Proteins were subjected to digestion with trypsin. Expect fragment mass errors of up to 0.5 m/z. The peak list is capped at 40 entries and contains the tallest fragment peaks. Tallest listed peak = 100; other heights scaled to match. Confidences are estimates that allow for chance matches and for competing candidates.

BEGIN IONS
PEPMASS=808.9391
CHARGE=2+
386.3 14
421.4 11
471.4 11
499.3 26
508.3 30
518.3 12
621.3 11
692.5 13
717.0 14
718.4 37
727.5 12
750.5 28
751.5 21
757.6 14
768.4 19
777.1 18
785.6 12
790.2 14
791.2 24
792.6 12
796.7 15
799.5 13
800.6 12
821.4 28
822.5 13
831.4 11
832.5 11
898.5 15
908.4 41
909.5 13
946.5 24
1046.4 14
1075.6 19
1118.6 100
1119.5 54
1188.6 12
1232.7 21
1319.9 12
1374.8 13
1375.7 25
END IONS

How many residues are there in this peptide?
Length: 15 residues.

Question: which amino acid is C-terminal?
R = arginine.

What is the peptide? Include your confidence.
IALSNPISAELSVM[Oxidation]R (confidence 0.99)

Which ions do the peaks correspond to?
1118.6 -> y10, 1119.5 -> y10 isotope, 908.4 -> y8, 508.3 -> y4, 821.4 -> y7, 750.5 -> y6, 499.3 -> b5, 1232.7 -> y11, 796.7 -> b8, 717.0 -> y13++, 822.5 -> y7 isotope, 692.5 -> b7-NH3, 909.5 -> y8 isotope, 1319.9 -> y12, 471.4 -> a5, 421.4 -> y3, 621.3 -> y5

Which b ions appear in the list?
b5 and b8.

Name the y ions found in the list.
y3, y4, y5, y6, y7, y8, y10, y11, y12 and y13.

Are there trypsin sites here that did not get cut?
No.